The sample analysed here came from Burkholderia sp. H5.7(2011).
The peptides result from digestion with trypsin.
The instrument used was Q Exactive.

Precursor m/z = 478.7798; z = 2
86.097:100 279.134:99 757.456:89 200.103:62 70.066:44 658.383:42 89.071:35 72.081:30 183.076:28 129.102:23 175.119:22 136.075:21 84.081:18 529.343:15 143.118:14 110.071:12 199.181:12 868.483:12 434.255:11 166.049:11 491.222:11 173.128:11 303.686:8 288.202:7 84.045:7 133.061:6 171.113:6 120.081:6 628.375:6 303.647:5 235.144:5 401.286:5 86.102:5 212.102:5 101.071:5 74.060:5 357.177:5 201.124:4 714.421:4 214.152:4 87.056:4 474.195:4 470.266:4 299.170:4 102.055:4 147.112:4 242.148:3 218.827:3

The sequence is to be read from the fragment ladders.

Given a precursor m/z of 478.7798 and a charge of 2+, the neutral mass equals 955.545 Da.

Stepping through the y ions from the C-terminus, beginning from water plus a proton (19.018):
y1 175.119: +156.101 = R
y2 288.202: +113.083 = L/I
y3 401.286: +113.084 = L/I
y4 529.343: +128.057 = Q
y5 658.383: +129.040 = E
y6 757.456: +99.073 = V
MH+ - last y ion: 199.10 = possibly A + Q

b ladder, read from the N-terminal end, beginning with a proton (1.007):
b2 200.103: +199.096 = possibly A + Q
b3 299.170: +99.067 = V

So far the sequence reads (199.096 Da)VEQLLR, with masses in place of the unread parts. L = Leu or Ile.

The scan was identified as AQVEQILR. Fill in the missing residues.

AQ accounts for the 199.096 gap (calc. 199.096).
Calculated mass 955.545 Da; observed 955.545 Da.

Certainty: very strong
Assigned peaks: 72.08 is imm. V | 84.05 is imm. E-H2O | 86.10 is imm. L/I | 101.07 is imm. Q | 102.06 is imm. E | 175.12 is y1 | 183.08 is b2-NH3 | 200.10 is b2 | 242.15 is internal QI | 288.20 is y2 | 299.17 is b3 | 357.18 is internal QVE | 401.29 is y3 | 434.26 is y7-H2O 2+ | 470.27 is prec-NH3 2+ | 529.34 is y4 | 658.38 is y5 | 757.46 is y6 | 868.48 is y7-NH3